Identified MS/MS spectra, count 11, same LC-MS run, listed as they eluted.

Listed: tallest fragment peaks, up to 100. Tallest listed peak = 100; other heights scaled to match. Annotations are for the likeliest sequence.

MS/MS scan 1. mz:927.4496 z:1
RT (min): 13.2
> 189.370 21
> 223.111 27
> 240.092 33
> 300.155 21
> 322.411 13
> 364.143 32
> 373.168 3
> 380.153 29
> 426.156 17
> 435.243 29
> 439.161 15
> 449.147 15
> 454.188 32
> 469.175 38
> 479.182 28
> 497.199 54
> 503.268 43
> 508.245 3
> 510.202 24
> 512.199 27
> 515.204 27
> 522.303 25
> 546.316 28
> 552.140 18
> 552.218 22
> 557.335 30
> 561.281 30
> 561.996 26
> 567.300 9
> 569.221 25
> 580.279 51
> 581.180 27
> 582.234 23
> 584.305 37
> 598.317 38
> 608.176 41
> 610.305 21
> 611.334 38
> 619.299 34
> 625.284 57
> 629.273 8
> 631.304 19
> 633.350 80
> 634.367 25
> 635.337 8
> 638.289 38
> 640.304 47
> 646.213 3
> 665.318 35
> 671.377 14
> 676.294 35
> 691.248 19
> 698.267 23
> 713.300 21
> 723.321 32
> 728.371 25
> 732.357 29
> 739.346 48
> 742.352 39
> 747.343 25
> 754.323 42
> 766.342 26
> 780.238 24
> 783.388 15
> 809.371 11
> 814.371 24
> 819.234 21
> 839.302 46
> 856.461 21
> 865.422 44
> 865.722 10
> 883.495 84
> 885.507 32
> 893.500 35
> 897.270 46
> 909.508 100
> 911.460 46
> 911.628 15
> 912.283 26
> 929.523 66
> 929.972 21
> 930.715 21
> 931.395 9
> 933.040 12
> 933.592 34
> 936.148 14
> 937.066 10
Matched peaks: y6 (546.32), y7 +S (633.35), b4 (439.16), b5 +A (510.20), b6 +K (638.29), b7 +T (739.35), a6 (610.31)
Best candidate: MYSGAKTGL
Estimated confidence: 0.90
Molecular formula: C40H66N10O13S | Backbone bonds with an ion: 6 of 8 | Protein: BUD13 homolog (BUD13, Q9BRD0) | Protein's organism: Homo sapiens

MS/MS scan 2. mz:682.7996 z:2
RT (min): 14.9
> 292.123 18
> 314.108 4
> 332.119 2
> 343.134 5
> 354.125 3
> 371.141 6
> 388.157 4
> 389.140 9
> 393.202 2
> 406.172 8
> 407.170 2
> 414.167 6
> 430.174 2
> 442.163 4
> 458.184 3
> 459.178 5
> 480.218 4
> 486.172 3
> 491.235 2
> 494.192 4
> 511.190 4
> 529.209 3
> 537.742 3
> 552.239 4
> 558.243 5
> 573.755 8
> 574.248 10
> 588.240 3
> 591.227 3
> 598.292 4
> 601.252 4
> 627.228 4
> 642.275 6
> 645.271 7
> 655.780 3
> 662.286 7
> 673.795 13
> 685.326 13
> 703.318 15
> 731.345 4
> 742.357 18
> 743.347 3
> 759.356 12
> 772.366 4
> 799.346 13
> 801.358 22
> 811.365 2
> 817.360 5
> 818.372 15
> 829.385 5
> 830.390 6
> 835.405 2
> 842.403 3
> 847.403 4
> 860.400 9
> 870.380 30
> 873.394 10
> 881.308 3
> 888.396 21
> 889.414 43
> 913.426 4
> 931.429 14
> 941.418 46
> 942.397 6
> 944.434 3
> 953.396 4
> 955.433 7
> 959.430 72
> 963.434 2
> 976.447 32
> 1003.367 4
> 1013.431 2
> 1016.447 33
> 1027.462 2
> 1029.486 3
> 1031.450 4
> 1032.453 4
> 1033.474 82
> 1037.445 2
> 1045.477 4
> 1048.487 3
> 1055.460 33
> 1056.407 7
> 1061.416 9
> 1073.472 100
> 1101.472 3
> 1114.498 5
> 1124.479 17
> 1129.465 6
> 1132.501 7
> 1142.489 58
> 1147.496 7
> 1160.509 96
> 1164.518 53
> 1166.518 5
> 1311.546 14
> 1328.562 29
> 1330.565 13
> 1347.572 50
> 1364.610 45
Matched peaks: y2 +SW (292.12), y3 +N (406.17), y7 (662.29), y8 +R (818.37), y9 +A (889.41), y10 +S (976.45), y11 +G (1033.47), y12 +M (1164.52), b3 +EAM (332.12), b4 +G (389.14), b7 +SAR (703.32), b9 +GG (817.36), b10 +A (888.40), b11 +A (959.43), b11^2+ (480.22), b12 +N (1073.47), b13 +S (1160.51), y3-H2O (388.16), y6-NH3 (588.24), y7-NH3 (645.27), y8-NH3 (801.36), y11-NH3 (1016.45), y12-NH3 (1147.50), y12-H2O^2+ (573.76), y12-NH3^2+ (574.25), b3-H2O (314.11), b4-H2O (371.14), b6-H2O (529.21), b9-H2O (799.35), b10-H2O (870.38), b11-H2O (941.42), b11-NH3 (942.40), b12-H2O (1055.46), b13-H2O (1142.49), a10 (860.40), a11 (931.43), a12 (1045.48), a13 (1132.50), precursor-H2O^2+ (673.80), precursor (1364.61), y3 isotope (407.17)
Best candidate: EAMGSARGGAANSW
Estimated confidence: 0.99
Molecular formula: C55H85N19O20S | Backbone bonds with an ion: 11 of 13 | Protein: Apolipoprotein B receptor (APOBR, Q0VD83) | Protein's organism: Homo sapiens

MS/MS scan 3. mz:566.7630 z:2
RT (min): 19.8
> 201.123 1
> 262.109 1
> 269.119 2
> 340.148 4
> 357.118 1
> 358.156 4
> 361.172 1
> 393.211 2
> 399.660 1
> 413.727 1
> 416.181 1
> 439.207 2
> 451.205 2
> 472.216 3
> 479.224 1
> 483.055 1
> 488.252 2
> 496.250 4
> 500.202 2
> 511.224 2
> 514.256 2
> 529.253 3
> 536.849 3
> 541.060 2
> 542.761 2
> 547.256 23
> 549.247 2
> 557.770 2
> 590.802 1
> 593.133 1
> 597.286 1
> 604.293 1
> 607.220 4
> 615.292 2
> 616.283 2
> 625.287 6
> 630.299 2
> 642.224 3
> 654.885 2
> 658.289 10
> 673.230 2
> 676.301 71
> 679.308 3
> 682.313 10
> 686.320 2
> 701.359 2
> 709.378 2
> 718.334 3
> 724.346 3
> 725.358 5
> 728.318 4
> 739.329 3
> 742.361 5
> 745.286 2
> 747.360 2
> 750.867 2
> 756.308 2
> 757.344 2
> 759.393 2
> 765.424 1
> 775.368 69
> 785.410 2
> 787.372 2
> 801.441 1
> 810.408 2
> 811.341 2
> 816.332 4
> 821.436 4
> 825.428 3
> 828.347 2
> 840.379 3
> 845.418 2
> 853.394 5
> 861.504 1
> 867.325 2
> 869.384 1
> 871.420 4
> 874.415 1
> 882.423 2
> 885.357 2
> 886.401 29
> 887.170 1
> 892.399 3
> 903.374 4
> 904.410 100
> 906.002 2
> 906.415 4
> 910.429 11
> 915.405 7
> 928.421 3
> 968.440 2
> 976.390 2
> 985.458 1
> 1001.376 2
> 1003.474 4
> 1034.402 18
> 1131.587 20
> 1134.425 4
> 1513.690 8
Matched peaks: y2 +GW (262.11), y4 +RE (547.26), y5 +E (676.30), y6 +V (775.37), y7 +E (904.41), y8 +V (1003.47), b3 +EVE (358.16), b6 +VER (742.36), b7 +E (871.42), b8 +G (928.42), y4-H2O (529.25), y5-H2O (658.29), y6-H2O (757.34), y7-H2O (886.40), y8-H2O (985.46), b3-H2O (340.15), b4-H2O (439.21), b6-H2O (724.35), b6-NH3 (725.36), b7-H2O (853.39), b8-H2O (910.43), a2 (201.12), precursor-H2O^2+ (557.77), int EREG (472.22), int EVER (514.26)
Best candidate: EVEVEREGW
Estimated confidence: 0.99
Molecular formula: C49H73N13O18 | Backbone bonds with an ion: 8 of 8 | Protein: Tripartite motif-containing protein 26 (TRIM26, Q12899) | Protein's organism: Homo sapiens

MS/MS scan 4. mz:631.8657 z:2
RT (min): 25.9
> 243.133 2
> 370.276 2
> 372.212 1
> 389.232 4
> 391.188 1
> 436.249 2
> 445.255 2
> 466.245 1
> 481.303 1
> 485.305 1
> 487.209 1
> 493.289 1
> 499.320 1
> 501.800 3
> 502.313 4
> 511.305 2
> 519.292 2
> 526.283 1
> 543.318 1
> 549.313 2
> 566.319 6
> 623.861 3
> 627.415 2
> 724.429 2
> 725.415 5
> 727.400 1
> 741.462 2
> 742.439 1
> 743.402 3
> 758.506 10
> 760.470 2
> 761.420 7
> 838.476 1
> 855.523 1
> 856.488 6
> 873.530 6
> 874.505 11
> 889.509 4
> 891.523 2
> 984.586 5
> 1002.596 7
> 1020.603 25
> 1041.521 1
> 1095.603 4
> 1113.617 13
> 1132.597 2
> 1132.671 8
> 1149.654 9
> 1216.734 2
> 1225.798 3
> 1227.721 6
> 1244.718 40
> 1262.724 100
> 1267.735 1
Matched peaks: y3 +KEL (389.23), y4 +L (502.31), y6 +KK (758.51), y7 +D (873.53), y8 +F (1020.60), b2 +EL (243.13), b6 (761.42), b7 +L (874.51), b8 +K (1002.60), b8^2+ (501.80), b9^2+ +E (566.32), y3-NH3 (372.21), y4-NH3 (485.31), y7-H2O (855.52), b4-H2O (487.21), b6-H2O (743.40), b7-H2O (856.49), b8-H2O (984.59), b8-NH3^2+ (493.29), b9-H2O (1113.62), precursor (1262.72), int KKL (370.28), int KLKE (499.32), int FDKK (519.29)
Best candidate: ELFDKKLKEL
Estimated confidence: 0.99
Molecular formula: C59H99N13O17 | Backbone bonds with an ion: 7 of 9 | Protein: Activating transcription factor 7-interacting protein 2 (ATF7IP2, Q5U623) | Protein's organism: Homo sapiens

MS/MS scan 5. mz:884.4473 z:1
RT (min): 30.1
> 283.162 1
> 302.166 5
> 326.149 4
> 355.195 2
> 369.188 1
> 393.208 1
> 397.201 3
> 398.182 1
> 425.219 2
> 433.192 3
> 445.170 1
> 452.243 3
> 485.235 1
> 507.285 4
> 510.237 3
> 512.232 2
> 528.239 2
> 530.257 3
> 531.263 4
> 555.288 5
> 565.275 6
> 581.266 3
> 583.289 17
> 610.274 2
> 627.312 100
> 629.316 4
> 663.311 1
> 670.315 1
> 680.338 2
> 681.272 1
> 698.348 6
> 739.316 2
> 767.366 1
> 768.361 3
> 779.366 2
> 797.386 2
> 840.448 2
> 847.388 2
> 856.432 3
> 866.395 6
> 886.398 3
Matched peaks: y3 +PSV (302.17), y5 +PM (530.26), y6 +P (627.31), y7 +A (698.35), b4 (355.20), b5 +P (452.24), b6 +M (583.29), b7 +P (680.34), b8 +S (767.37), b6-H2O (565.28), a6 (555.29), int PPM (326.15), int PPMPS (510.24)
Best candidate: VSAPPMPSV
Estimated confidence: 0.99
Molecular formula: C39H65N9O12S | Backbone bonds with an ion: 7 of 8 | Protein: mRNA (2'-O-methyladenosine-N(6)-)-methyltransferase (PCIF1, Q9H4Z3) | Protein's organism: Homo sapiens

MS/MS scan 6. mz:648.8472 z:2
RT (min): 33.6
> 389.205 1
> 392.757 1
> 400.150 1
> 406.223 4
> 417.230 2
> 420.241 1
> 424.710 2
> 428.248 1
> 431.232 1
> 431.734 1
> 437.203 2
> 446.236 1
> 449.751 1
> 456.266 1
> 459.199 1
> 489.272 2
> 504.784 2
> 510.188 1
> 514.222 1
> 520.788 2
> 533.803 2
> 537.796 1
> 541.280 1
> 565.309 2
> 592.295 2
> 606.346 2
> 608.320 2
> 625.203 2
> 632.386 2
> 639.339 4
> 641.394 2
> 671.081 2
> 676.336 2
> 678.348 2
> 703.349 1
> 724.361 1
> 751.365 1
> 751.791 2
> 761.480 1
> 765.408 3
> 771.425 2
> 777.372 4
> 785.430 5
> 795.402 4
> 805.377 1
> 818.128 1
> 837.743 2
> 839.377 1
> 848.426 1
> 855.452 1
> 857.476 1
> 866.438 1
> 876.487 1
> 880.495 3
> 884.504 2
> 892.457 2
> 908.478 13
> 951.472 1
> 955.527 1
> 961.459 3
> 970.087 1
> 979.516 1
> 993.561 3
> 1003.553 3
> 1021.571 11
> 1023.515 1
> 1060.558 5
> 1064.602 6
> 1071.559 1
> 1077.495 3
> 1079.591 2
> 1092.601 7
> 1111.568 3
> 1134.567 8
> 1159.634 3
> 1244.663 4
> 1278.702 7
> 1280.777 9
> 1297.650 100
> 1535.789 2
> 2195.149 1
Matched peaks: y3 +LAW (389.21), y9 (1060.56), y10 +V (1159.63), b4 (437.20), b5 +K (565.31), b7 +ET (795.40), b8 +L (908.48), b9 +L (1021.57), b10 +A (1092.60), b6-H2O (676.34), b7-H2O (777.37), b8-NH3^2+ (446.24), b9-H2O (1003.55), b10-H2O^2+ (537.80), a8 (880.50), a9 (993.56), a10 (1064.60)
Best candidate: HVAEKETLLAW
Estimated confidence: 0.99
Molecular formula: C60H93N15O17 | Backbone bonds with an ion: 8 of 10 | Protein: Vacuolar fusion protein MON1 homolog B (MON1B, Q7L1V2) | Protein's organism: Homo sapiens

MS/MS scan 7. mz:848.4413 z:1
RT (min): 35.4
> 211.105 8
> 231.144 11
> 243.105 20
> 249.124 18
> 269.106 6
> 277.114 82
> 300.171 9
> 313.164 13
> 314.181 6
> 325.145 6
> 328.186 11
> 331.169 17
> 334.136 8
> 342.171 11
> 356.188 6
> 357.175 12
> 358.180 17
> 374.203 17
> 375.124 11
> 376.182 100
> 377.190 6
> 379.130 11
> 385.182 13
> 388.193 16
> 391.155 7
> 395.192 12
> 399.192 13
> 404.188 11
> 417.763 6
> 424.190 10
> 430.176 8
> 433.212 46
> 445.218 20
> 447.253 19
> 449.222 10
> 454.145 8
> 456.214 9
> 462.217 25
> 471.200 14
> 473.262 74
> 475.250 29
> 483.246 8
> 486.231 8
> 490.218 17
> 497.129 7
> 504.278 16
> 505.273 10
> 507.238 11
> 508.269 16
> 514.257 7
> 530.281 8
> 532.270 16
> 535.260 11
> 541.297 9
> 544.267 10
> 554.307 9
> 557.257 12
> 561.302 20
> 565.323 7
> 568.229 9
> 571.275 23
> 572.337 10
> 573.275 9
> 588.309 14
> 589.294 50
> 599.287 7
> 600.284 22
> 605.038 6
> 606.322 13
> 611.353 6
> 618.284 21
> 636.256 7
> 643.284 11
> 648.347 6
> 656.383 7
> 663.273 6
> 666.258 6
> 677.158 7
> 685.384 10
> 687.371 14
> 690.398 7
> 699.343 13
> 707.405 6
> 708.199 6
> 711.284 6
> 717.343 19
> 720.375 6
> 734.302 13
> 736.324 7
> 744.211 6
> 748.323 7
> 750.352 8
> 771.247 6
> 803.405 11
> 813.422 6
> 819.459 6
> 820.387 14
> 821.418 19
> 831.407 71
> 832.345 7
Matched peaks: y4 (374.20), y5 +V (473.26), y6 +V (572.34), b2 +FE (277.11), b3 +V (376.18), b4 +V (475.25), b5 +G (532.27), b6 +G (589.29), b7 +Q (717.34), y4-H2O (356.19), y4-NH3 (357.18), b5-H2O (514.26), b6-H2O (571.28), b7-H2O (699.34), a2 (249.12), a4 (447.25), a5 (504.28), a6 (561.30), precursor-NH3 (831.41), int GGQ (243.11), int EVV (328.19), int VGGQ (342.17), b3 isotope (377.19), a5 isotope (505.27)
Best candidate: FEVVGGQL
Estimated confidence: 0.99
Molecular formula: C39H61N9O12 | Backbone bonds with an ion: 6 of 7 | Protein: DNA-binding death effector domain-containing protein 2 (DEDD2, Q8WXF8) | Protein's organism: Homo sapiens

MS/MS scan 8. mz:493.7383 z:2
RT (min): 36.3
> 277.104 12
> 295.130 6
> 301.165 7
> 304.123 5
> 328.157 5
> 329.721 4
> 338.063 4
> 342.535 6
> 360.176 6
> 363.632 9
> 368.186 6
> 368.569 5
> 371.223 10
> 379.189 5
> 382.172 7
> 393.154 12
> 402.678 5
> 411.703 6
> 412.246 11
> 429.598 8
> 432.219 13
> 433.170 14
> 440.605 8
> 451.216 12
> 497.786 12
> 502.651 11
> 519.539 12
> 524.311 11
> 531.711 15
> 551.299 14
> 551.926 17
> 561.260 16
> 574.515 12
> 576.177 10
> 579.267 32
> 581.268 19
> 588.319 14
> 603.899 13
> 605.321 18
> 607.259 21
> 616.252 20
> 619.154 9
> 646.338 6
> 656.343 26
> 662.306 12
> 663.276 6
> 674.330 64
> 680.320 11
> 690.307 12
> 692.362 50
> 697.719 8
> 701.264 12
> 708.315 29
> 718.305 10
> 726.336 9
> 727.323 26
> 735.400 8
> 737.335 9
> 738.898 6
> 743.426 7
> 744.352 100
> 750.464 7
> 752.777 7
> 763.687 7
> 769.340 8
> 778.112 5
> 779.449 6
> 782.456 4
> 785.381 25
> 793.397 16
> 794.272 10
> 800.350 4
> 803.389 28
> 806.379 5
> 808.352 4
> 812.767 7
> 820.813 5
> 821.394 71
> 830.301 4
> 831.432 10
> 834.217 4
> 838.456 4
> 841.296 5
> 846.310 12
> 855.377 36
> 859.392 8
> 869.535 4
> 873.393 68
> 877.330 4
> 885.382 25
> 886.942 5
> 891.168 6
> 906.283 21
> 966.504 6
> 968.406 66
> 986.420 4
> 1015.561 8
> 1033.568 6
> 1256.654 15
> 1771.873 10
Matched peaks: y2 +EF (295.13), y3 +S (382.17), y5 +SF (616.25), y6 +K (744.35), y7 +E (873.39), b3 +LEK (371.22), b5 +SF (605.32), b6 +S (692.36), b7 +E (821.39), y6-H2O (726.34), y6-NH3 (727.32), y7-H2O (855.38), b5-NH3 (588.32), b6-H2O (674.33), b7-H2O (803.39), b7-NH3^2+ (402.68), a7 (793.40)
Best candidate: LEKSFSEF
Estimated confidence: 0.99
Molecular formula: C46H67N9O15 | Backbone bonds with an ion: 6 of 7 | Protein: Heterogeneous nuclear ribonucleoprotein R (HNRNPR, O43390) | Protein's organism: Homo sapiens

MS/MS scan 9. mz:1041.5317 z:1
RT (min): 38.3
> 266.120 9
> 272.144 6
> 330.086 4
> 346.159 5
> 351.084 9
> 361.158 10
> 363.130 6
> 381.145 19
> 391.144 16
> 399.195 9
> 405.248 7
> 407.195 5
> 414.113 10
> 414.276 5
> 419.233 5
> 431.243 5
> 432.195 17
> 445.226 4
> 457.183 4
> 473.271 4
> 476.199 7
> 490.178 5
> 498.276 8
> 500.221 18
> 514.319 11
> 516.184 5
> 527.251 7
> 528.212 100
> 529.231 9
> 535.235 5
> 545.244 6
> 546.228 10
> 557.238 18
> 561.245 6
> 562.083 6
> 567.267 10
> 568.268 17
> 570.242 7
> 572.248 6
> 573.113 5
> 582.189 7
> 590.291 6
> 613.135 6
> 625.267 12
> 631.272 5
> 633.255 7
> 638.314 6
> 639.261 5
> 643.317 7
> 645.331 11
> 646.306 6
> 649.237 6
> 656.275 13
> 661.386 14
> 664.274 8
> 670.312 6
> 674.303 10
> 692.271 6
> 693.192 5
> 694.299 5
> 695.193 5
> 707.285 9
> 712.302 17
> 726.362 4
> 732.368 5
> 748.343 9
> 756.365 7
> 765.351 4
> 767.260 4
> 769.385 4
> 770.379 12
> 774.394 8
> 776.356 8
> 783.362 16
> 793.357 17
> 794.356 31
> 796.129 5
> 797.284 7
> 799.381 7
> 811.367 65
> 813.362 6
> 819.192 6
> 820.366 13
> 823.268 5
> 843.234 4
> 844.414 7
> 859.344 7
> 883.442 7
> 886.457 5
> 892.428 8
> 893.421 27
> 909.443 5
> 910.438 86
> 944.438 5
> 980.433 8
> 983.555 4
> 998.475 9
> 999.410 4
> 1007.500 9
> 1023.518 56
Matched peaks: y5 (514.32), y6 +F (661.39), b2 +HQ (266.12), b3 +D (381.15), b4 +F (528.21), b5 +P (625.27), b6 +S (712.30), b7 +V (811.37), b8 +V (910.44), y8-H2O (886.46), b6-H2O (694.30), b7-H2O (793.36), b7-NH3 (794.36), b8-H2O (892.43), b8-NH3 (893.42), a4 (500.22), a7 (783.36), precursor-H2O (1023.52)
Best candidate: HQDFPSVVL
Estimated confidence: 0.99
Molecular formula: C48H72N12O14 | Backbone bonds with an ion: 7 of 8 | Protein: Cytosol aminopeptidase (LAP3, P28838) | Protein's organism: Homo sapiens

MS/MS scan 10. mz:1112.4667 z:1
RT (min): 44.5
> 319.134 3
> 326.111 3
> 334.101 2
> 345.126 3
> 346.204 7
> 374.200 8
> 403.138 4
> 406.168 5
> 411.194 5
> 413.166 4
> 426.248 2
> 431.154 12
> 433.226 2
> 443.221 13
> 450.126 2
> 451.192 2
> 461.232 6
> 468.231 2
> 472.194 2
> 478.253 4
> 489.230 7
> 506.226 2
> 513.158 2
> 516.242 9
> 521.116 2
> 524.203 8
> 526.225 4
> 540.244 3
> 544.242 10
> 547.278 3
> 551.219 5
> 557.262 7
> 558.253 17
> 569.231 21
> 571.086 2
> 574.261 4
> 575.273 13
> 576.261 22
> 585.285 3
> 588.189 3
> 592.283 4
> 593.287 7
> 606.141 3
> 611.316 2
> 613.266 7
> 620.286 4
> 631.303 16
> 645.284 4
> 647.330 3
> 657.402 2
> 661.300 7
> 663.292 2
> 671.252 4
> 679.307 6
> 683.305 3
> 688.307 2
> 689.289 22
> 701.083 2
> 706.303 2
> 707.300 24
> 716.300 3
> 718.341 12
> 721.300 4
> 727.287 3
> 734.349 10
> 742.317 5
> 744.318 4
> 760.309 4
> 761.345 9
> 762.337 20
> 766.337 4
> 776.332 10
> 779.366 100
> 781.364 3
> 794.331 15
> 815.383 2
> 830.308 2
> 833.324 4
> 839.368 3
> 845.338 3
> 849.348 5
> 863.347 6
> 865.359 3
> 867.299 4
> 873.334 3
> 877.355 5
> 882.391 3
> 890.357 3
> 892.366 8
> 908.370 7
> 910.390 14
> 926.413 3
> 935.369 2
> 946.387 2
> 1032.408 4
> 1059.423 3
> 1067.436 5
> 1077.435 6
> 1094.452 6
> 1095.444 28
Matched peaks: y2 +NW (319.13), y3 +S (406.17), y4 +Y (569.23), y6 +PL (779.37), y7 +M (910.39), b3 +DSM (334.10), b4 +P (431.15), b5 +L (544.24), b6 +Y (707.30), b7 +S (794.33), b8 +N (908.37), y4-H2O (551.22), y6-H2O (761.35), y6-NH3 (762.34), b5-H2O (526.23), b6-H2O (689.29), b7-H2O (776.33), b8-H2O (890.36), a5 (516.24), a6 (679.31), a7 (766.34), precursor-H2O (1094.45), precursor-NH3 (1095.44), int PLY (374.20), int PLYS (461.23), int PLYSN (575.27)
Best candidate: DSMPLYSNW
Estimated confidence: 0.99
Molecular formula: C50H69N11O16S | Backbone bonds with an ion: 7 of 8 | Protein: Protein furry homolog-like (FRYL, O94915) | Protein's organism: Homo sapiens

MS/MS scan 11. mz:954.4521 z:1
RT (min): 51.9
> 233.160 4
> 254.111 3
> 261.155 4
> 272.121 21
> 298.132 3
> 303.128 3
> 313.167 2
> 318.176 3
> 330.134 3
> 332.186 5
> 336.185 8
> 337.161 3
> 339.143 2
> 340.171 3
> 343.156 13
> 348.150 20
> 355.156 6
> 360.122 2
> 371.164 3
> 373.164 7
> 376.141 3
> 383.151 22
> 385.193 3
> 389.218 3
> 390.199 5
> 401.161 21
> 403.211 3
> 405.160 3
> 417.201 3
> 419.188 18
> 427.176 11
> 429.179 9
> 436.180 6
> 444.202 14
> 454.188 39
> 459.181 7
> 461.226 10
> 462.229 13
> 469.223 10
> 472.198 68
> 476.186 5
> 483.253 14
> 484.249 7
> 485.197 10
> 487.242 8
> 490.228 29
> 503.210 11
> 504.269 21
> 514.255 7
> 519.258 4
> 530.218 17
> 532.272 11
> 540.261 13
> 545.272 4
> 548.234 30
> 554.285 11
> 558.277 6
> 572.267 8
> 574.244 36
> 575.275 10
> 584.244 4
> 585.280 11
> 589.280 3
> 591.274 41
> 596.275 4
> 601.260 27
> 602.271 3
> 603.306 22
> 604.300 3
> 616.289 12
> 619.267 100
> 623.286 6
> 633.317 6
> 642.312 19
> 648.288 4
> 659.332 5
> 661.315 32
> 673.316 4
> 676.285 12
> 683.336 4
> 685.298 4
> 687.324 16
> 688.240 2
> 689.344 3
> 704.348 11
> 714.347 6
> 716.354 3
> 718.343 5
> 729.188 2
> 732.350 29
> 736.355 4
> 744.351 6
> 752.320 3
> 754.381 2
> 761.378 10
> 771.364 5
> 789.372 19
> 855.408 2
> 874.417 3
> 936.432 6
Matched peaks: y3 +LGF (336.19), y4 +F (483.25), y5 +A (554.29), y6 +E (683.34), y7 +A (754.38), b3 +EAA (272.12), b4 +E (401.16), b5 +A (472.20), b6 +F (619.27), b7 +L (732.35), b8 +G (789.37), y3-H2O (318.18), y7-H2O (736.36), b4-H2O (383.15), b5-H2O (454.19), b6-H2O (601.26), b7-H2O (714.35), b8-H2O (771.36), a4 (373.16), a5 (444.20), a6 (591.27), a7 (704.35), a8 (761.38), precursor-H2O (936.43), int AAEA (343.16), int EAF (348.15), int AFLG (389.22), int AEAF (419.19), y4 isotope (484.25), b6-H2O isotope (602.27)
Best candidate: EAAEAFLGF
Estimated confidence: 0.99
Molecular formula: C45H63N9O14 | Backbone bonds with an ion: 7 of 8 | Protein: Serine/threonine-protein kinase Sgk1 (SGK1, O00141) | Protein's organism: Homo sapiens

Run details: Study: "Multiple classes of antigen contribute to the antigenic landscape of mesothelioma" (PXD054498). Derived from Homo sapiens. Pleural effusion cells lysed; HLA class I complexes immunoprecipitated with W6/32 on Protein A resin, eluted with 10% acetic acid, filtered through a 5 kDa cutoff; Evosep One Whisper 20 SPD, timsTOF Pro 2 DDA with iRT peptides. Conditions of this sample: material: pleural effusion cells; clinical group: epithelioid malignant pleural mesothelioma; extract: HLA class I peptides (W6/32 immunoprecipitation). Proteolytic digestion was not part of the sample preparation. Run on Bruker Daltonics timsTOF series.